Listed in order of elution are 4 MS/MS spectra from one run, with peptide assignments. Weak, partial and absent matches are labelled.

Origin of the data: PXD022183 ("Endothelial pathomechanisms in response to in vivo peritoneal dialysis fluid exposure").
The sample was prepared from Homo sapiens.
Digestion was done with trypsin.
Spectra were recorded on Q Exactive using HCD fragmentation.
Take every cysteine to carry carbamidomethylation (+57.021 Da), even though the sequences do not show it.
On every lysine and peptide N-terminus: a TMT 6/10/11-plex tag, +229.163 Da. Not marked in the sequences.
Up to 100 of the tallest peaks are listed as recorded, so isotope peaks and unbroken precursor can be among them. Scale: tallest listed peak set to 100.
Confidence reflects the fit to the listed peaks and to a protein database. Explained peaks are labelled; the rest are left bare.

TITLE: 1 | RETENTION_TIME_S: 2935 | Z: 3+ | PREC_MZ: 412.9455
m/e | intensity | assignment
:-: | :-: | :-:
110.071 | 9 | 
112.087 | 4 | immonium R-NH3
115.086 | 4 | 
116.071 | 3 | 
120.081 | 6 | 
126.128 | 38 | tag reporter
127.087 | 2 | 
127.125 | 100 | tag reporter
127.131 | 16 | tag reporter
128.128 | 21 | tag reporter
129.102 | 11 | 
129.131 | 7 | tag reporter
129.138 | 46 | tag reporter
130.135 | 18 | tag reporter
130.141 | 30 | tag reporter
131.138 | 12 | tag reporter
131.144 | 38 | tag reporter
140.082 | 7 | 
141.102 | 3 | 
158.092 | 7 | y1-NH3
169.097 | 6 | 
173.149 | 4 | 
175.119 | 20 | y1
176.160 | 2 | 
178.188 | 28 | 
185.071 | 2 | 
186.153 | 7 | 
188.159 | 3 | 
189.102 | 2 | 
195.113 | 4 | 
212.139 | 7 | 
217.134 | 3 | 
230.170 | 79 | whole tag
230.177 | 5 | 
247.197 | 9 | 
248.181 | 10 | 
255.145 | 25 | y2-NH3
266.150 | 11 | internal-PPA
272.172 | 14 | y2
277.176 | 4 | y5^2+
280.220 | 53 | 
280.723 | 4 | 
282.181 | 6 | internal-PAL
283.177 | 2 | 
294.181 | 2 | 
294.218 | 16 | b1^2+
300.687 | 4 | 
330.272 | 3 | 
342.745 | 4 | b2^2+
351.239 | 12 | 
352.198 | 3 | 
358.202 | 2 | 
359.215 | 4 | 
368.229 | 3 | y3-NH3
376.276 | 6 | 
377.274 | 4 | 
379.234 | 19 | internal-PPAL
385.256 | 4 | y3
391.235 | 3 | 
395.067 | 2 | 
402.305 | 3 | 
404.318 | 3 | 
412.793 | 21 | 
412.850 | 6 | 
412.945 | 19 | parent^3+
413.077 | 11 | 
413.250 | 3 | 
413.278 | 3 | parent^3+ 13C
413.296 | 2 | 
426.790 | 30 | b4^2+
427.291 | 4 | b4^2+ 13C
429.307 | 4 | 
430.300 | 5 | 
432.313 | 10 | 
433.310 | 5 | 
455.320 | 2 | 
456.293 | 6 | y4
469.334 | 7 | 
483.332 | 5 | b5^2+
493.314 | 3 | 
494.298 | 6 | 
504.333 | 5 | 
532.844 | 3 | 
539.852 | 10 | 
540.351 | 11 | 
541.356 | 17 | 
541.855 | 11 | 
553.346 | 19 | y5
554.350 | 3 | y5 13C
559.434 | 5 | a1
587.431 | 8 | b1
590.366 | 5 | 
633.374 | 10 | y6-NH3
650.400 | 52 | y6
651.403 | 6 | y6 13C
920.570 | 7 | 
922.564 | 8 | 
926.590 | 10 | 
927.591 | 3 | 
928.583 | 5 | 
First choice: KPPALPR (prob. 0.99)
Mods: only the fixed ones | Matched intensity: 62%

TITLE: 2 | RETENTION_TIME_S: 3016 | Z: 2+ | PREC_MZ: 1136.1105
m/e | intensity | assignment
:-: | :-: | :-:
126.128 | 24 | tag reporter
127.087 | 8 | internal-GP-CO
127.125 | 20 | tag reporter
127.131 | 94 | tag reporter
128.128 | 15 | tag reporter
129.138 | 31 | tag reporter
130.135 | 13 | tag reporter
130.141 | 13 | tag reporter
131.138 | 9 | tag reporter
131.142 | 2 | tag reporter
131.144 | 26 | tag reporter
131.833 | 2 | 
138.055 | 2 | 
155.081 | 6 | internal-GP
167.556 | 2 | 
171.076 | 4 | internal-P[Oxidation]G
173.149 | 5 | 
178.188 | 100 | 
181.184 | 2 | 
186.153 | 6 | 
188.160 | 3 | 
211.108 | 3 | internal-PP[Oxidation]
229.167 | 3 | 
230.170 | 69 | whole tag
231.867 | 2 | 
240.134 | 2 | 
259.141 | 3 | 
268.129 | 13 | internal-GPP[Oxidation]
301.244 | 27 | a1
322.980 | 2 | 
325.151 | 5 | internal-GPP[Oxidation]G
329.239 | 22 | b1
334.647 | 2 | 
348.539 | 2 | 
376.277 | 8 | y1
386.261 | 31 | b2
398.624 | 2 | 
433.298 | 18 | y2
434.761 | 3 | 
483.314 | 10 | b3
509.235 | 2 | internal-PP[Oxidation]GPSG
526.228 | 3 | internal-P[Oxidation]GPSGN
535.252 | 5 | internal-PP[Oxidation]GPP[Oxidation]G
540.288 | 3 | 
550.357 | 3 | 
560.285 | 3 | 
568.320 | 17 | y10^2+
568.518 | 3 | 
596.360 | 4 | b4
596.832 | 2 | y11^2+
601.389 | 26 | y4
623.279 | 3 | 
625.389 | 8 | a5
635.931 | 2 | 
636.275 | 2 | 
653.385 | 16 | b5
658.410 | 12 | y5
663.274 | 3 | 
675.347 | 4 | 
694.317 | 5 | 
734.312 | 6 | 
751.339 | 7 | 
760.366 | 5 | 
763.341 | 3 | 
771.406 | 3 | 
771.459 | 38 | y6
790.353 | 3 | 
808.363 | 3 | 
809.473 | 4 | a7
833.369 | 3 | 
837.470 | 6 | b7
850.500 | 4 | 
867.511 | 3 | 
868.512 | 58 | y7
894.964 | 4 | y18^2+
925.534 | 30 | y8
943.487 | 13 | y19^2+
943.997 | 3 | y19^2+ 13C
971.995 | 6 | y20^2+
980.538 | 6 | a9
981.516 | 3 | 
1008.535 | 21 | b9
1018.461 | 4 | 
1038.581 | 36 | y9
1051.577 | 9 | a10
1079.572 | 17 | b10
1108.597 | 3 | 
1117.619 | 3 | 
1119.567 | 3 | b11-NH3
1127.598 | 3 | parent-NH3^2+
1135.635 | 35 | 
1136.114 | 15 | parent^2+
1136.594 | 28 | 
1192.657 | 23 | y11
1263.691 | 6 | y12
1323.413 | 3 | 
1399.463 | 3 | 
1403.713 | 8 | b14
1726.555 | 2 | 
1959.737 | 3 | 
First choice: VGPP[Oxidation]GPSGNAGPP[Oxidation]GPP[Oxidation]GPAGK (prob. 0.75)

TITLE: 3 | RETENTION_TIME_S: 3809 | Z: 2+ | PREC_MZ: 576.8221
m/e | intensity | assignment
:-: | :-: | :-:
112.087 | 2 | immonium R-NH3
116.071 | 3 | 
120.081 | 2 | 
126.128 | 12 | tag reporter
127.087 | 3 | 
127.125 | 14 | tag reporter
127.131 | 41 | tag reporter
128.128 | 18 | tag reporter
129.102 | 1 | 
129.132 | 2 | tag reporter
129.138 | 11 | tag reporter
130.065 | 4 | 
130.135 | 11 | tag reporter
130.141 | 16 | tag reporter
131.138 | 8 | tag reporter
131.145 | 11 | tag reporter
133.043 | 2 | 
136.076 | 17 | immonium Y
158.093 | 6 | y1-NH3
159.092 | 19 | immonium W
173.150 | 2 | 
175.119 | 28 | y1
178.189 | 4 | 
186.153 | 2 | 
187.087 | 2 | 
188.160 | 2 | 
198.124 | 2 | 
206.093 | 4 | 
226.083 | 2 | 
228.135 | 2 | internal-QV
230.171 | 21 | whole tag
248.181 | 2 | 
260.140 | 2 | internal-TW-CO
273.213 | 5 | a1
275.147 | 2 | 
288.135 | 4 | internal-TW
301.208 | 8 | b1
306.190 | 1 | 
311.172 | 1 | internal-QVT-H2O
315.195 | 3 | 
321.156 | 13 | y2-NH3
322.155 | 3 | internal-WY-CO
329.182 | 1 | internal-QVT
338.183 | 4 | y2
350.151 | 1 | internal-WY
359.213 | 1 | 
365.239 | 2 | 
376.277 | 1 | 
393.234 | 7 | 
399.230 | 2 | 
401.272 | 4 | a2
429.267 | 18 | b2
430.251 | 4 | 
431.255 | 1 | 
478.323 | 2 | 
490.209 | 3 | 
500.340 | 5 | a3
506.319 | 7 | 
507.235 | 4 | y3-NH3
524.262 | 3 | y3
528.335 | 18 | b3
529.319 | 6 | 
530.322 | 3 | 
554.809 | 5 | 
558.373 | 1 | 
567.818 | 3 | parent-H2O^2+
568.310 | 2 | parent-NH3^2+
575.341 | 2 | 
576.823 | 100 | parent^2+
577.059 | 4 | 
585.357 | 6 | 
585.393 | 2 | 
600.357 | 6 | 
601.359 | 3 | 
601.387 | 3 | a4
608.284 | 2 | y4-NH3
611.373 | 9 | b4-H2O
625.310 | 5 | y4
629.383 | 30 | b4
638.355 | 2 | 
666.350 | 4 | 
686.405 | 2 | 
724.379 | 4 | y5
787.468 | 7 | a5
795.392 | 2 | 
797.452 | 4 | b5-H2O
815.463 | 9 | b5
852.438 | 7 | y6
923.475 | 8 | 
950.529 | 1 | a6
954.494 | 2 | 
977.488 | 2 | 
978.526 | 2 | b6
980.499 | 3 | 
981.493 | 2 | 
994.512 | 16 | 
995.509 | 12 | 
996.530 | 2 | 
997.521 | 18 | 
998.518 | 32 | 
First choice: AQVTWYR (prob. 0.99)
Mods: only the fixed ones | Matched intensity: 71% | Cleavage: one end was not made by the enzyme

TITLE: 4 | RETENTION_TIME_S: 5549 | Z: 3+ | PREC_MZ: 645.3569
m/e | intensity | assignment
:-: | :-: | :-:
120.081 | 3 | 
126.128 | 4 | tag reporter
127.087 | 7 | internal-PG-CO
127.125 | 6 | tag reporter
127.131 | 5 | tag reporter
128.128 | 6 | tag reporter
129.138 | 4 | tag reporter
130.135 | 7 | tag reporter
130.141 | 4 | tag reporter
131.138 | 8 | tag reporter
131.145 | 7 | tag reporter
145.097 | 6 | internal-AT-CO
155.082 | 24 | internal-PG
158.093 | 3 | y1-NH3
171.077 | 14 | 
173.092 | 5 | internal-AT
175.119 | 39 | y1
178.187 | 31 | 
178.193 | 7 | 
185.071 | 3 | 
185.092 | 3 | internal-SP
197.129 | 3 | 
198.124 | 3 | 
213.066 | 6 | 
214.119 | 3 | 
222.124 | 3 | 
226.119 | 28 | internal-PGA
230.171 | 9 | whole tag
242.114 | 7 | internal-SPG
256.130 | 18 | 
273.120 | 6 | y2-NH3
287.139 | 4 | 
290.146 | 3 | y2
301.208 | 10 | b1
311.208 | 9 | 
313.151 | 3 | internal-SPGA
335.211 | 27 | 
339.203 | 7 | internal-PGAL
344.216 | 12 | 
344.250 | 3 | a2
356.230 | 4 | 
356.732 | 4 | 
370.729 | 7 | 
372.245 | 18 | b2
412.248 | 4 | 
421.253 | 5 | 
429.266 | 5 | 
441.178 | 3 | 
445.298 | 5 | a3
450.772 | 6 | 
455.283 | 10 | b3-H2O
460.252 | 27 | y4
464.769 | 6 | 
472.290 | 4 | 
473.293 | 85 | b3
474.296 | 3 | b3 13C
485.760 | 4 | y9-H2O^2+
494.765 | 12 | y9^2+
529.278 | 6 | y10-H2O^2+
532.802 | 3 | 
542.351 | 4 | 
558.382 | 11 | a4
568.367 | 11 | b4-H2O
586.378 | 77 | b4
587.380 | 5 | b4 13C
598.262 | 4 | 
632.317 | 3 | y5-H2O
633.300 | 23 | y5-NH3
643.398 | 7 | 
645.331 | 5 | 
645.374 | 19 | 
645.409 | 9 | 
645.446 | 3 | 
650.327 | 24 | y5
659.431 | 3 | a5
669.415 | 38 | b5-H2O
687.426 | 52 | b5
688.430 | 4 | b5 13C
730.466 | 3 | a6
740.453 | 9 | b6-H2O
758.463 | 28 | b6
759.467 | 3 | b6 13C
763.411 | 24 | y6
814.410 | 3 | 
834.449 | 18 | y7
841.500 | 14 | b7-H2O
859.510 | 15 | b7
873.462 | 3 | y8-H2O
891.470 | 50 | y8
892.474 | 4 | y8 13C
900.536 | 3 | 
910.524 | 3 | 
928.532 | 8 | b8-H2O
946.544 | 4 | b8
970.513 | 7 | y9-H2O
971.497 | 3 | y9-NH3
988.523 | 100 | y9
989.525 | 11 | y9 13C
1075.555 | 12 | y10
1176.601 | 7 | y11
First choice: AATITATSPGALW[Trp->Kynurenin]GLDR (prob. 0.90)
Mods: oxidation to kynurenine on W13 | Matched intensity: 79%